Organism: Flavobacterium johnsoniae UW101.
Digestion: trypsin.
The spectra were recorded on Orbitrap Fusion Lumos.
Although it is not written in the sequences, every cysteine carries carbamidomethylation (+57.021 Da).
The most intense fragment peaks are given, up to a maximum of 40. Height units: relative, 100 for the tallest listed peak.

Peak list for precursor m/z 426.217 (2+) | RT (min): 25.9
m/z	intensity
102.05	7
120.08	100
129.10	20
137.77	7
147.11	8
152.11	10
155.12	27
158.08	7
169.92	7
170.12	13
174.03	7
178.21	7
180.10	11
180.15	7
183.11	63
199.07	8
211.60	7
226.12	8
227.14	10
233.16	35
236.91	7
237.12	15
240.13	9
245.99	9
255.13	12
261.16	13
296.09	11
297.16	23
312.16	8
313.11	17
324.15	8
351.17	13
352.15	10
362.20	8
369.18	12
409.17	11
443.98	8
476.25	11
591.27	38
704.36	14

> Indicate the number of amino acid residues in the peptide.
Residues: 7.

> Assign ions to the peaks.
y_1	147.11
y_3	362.20
y_4	476.25
y_6	704.36
b_2	261.16
b_5	591.27
y_1-H2O	129.10
a_2	233.16
F immonium	120.08

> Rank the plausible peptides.
FLDNTNK
Estimated probability: 0.99

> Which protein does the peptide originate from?
YD repeat protein (Fjoh_0606, A5FMC0), residues 311 to 317.

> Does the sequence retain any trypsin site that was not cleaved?
Missed sites: 0.

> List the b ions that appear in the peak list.
b2 and b5.

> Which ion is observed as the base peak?
For m/z 120.08, the assignment is F immonium: the immonium ion of phenylalanine.